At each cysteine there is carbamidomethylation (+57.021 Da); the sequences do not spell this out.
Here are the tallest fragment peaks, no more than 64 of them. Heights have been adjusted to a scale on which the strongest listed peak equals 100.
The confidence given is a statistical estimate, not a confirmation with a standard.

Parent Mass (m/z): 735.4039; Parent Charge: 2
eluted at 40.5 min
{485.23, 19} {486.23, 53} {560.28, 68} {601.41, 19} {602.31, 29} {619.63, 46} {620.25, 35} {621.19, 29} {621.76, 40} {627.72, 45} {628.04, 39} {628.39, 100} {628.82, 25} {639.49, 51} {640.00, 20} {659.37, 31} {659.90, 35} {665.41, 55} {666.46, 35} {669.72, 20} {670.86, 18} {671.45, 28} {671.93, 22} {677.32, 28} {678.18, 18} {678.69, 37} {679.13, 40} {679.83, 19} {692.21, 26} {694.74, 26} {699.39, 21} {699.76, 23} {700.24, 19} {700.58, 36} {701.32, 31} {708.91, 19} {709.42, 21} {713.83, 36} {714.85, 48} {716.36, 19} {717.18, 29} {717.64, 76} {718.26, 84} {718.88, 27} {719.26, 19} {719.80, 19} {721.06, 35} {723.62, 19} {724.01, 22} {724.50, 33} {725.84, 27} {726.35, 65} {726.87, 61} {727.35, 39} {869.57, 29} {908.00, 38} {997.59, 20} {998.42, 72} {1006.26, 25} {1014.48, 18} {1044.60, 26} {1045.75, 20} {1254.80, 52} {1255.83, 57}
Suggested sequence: SKPINLTDDITPR
Reliability: very strong
Modified residues: none
Monoisotopic mass: 1468.7886 Da
Explained intensity: 16%
Precursor neutral mass: 1468.793 Da
Annotation:
y4 486.23
y5 601.41
y11^2 628.04
y12^2 692.21
y6-NH3 699.39
y6 716.36
parent-H2O^2 726.35
b8 869.57
y9 1044.60
y9 13C 1045.75
y11 1254.80

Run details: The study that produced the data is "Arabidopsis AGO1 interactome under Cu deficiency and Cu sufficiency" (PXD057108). The sample material stems from Arabidopsis thaliana. Conditions of this sample: strain: Col-0; material: seedlings; time: 12 days growth; extract: Strep-Tactin affinity purification of TST-AGO1 complexes. Digestion was done with trypsin. Instrument used: Orbitrap Fusion. Fragmentation used: CID. Expect fragment mass errors of up to 0.5 m/z.